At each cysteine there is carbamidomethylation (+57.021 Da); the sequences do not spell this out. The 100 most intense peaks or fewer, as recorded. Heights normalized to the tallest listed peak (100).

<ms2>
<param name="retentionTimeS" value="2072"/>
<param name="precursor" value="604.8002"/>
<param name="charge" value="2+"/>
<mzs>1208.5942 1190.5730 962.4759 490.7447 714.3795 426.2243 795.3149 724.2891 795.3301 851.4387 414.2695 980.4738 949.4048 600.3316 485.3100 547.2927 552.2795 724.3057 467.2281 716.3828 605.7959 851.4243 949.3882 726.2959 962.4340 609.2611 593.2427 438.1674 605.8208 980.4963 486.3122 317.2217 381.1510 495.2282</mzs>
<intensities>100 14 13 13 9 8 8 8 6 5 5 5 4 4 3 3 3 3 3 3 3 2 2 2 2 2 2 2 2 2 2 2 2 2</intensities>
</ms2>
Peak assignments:
mz,ion
1208.59,parent
962.48,y9-18
490.74,y9^2
714.38,y7
426.22,y8^2
724.29,b6
795.33,b7
851.44,y8
414.27,y4
980.47,y9
949.40,b9
600.33,y6
485.31,y5
547.29,y10^2
467.23,a4
609.26,b5
486.31,y5 13C
317.22,y3
381.15,EHN internal
495.23,b4
Match: DIEHNDAPGLK
Reliability: very strong
Precursor error: +2.1 ppm | Matched intensity: 80% | Bonds covered: 9 of 10 | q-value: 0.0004 | Source protein: Uncharacterized protein (A0A6M4B9T0) | Measured neutral mass: 1207.586 Da | Specificity: one end was not made by the enzyme | Residues the ladder does not order: L10-K11

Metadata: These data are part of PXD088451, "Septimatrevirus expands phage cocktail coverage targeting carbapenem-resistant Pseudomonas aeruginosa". Enzyme used for proteolysis: trypsin. The peptides were measured on timsTOF HT.